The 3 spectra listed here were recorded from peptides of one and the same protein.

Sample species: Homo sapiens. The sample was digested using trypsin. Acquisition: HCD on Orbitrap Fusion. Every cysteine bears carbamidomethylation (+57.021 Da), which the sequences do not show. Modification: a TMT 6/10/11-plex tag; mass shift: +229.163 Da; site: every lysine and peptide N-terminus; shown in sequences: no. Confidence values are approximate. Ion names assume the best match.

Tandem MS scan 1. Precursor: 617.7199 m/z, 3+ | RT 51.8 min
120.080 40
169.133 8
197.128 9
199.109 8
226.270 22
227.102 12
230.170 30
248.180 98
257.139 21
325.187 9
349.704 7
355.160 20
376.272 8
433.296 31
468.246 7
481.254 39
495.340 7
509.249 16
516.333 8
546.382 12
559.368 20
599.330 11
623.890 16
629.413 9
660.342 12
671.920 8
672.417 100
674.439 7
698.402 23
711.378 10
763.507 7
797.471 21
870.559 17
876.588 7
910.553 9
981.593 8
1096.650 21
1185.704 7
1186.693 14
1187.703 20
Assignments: 376.272 is y1, 433.296 is y2, 546.382 is y3, 674.439 is y4, 870.559 is y6, 599.330 is b4, 698.402 is b5, 797.471 is b6, 910.553 is b7, 981.593 is b8, 230.170 is tag ion
Suggested sequence: TPNGVVLAPVQLGK [0.99]

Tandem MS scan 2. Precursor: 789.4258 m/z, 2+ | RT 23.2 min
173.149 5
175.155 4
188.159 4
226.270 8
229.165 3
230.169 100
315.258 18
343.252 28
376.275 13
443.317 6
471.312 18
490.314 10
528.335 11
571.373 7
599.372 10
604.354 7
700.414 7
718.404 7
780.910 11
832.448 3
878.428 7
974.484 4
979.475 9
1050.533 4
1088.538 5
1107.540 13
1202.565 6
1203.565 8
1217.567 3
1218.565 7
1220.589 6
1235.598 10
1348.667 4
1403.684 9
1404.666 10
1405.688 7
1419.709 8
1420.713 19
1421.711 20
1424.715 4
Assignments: 376.275 is y1, 490.314 is y2, 604.354 is y3, 718.404 is y4, 878.428 is y5, 979.475 is y6, 1050.533 is y7, 1107.540 is y8, 1235.598 is y9, 343.252 is b1, 471.312 is b2, 528.335 is b3, 599.372 is b4, 700.414 is b5, 974.484 is b7, 1088.538 is b8, 1202.565 is b9, 1217.567 is y9-H2O, 1218.565 is y9-NH3, 315.258 is a1, 443.317 is a2, 571.373 is a4, 780.910 is prec-NH3++, 230.169 is tag ion, 1203.565 is b9 isotope
Suggested sequence: LQGATCNNNK [0.99]

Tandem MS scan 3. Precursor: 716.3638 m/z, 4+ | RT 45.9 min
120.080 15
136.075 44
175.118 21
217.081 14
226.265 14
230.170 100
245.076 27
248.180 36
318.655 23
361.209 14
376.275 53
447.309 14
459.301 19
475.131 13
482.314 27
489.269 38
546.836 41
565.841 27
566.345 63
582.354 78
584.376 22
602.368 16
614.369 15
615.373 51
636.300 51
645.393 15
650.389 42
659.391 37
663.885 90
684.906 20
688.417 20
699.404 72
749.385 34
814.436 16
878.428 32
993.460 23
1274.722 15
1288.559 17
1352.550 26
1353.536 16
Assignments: 376.275 is y1, 482.314 is y4++, 546.836 is y5++, 582.354 is y6++, 663.885 is y7++, 699.404 is y8++, 361.209 is b1, 489.269 is b2, 636.300 is b3, 749.385 is b4, 878.428 is b5, 993.460 is b6, 1352.550 is b9, 814.436 is b5-CH4SO, 1288.559 is b9-CH4SO, 217.081 is int. ED-CO, 245.076 is int. ED, 475.131 is int. DEDD, 136.075 is imm(Y), 230.170 is tag ion
Suggested sequence: MQM[Oxidation]LEDEDDLAYAETEKK [0.99]

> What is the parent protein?
Cytoplasmic dynein 1 heavy chain 1 (DYNC1H1, Q14204).